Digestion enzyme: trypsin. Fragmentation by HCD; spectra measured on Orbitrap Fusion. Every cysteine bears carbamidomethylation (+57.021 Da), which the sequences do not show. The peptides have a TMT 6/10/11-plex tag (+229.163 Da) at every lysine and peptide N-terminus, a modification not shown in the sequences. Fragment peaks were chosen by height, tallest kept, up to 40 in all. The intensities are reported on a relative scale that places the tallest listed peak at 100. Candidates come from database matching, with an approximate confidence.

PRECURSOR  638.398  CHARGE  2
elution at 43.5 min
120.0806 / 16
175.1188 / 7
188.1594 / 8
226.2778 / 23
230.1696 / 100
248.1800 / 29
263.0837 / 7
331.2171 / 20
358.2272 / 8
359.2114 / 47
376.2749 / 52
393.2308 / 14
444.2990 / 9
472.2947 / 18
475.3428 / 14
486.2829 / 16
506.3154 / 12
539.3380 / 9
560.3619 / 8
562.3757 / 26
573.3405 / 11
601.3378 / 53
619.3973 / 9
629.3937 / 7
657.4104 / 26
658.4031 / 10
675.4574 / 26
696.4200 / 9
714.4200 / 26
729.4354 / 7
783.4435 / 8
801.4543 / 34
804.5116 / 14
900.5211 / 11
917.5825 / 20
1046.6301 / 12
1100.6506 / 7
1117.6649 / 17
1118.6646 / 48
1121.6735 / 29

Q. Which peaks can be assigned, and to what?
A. {"376.27": "y1", "475.34": "y2", "562.38": "y3", "675.46": "y4", "917.58": "y6", "359.21": "b1", "472.29": "b2", "601.34": "b3", "714.42": "b4", "801.45": "b5", "900.52": "b6", "783.44": "b5-H2O", "331.22": "a1", "444.30": "a2", "573.34": "a3", "629.39": "precursor-H2O++", "230.17": "whole tag"}

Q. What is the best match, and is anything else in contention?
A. ELELSVK (high)

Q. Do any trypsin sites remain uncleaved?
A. No missed cleavages.